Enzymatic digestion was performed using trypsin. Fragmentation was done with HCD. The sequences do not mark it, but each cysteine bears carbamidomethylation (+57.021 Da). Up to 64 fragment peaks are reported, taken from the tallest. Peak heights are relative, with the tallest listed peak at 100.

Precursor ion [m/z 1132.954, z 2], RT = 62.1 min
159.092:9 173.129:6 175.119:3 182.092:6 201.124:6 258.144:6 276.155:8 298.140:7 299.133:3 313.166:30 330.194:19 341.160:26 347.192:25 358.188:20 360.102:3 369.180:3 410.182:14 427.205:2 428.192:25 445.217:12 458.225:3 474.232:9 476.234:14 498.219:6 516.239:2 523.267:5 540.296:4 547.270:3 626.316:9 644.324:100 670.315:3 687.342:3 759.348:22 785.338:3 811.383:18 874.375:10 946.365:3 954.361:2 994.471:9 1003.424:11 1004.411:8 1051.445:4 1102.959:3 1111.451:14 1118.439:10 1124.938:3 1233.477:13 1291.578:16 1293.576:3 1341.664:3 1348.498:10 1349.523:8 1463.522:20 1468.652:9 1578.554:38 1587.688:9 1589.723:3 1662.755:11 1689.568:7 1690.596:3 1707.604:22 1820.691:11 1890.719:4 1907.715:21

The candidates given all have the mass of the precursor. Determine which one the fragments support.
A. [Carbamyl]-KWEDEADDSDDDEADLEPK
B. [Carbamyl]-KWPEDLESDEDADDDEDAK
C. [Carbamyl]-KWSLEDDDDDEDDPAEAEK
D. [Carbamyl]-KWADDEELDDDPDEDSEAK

Candidate C. For the b and y ions, the match counts are 4 for A, 3 for B, 20 for C and 4 for D.

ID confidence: very high
Fragment matches: 276.155 y2, 347.192 y3, 476.234 y4, 547.270 y5, 644.324 y6, 759.348 y7, 874.375 y8, 1003.424 y9, 1118.439 y10, 1233.477 y11, 1348.498 y12, 1463.522 y13, 1578.554 y14, 1707.604 y15, 1820.691 y16, 1907.715 y17, 954.361 y17^2, 358.188 b2, 445.217 b3, 687.342 b5, 258.144 y2-H2O, 458.225 y4-H2O, 626.316 y6-H2O, 1689.568 y15-H2O, 1690.596 y15-NH3, 341.160 b2-NH3, 427.205 b3-H2O, 428.192 b3-NH3, 540.296 b4-H2O, 670.315 b5-NH3, 785.338 b6-NH3, 330.194 a2, 173.129 internal SL-CO, 201.124 internal SL, 298.140 internal PAE, 360.102 internal EDD, 498.219 internal PAEAE, 159.092 imm W